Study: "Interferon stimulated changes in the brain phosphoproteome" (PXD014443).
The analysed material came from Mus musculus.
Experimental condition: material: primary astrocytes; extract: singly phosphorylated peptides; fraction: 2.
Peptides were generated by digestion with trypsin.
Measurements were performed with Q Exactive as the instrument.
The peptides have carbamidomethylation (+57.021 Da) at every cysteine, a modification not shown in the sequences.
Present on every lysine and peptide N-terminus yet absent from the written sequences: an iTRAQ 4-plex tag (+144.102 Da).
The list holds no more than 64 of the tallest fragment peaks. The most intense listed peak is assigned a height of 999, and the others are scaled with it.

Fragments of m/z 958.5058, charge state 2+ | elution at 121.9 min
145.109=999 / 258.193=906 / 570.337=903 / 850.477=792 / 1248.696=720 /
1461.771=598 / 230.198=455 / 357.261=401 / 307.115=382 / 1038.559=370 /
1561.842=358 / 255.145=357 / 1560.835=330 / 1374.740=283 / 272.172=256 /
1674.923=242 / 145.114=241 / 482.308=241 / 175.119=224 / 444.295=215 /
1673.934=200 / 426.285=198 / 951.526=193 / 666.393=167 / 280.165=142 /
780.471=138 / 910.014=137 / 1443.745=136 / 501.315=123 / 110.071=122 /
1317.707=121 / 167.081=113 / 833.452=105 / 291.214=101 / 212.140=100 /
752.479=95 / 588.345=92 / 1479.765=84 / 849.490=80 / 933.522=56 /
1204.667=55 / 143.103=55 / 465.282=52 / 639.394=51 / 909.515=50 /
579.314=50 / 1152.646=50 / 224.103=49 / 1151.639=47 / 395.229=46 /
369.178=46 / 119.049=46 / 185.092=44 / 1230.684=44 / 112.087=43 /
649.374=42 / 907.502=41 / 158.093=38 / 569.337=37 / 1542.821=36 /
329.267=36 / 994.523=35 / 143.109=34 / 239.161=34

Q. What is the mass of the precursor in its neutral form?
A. With 1.00728 as the proton mass, (m/z − 1.00728) × 2 = 1914.997 Da.

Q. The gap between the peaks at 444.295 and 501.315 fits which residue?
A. That is a gap of 57.020, so it matches glycine (G) (residue mass 57.021).

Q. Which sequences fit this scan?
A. IVSGS[Phospho]PISTPSPSPLPR
Reliability: 99%

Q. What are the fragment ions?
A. 145.11 intact tag, 258.19 b1+, 570.34 b5-H3PO4+, 850.48 y8+, 1248.70 y12+, 1461.77 y15-H3PO4+, 230.20 a1+, 357.26 b2+, 1038.56 y10+, 1561.84 y16-H3PO4+ iso1, 255.15 y2-NH3+, 1560.84 y16-H3PO4+, 1374.74 y14-H3PO4+, 272.17 y2+, 482.31 y4+, 175.12 y1+, 444.30 b3+, 426.29 b3-H2O+, 951.53 y9+, 666.39 y6+, 780.47 b7-H3PO4+, 501.32 b4+, 1317.71 y13-H3PO4+, 167.08 internal PS-H2O, 833.45 y8-NH3+, 933.52 y9-H2O+, 465.28 y4-NH3+, 909.52 precursor-H3PO4++, 579.31 internal PSPSPL, 1152.65 b11-H3PO4+, 1151.64 y11+, 395.23 internal PSPL, 369.18 internal PSPS, 185.09 internal PS, 1230.68 y12-H2O+, 112.09 immonium R-NH3, 158.09 y1-NH3+, 569.34 y5+, 329.27 a2+

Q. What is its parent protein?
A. YEATS domain-containing protein 2 (Yeats2, Q3TUF7), residues 460 to 476.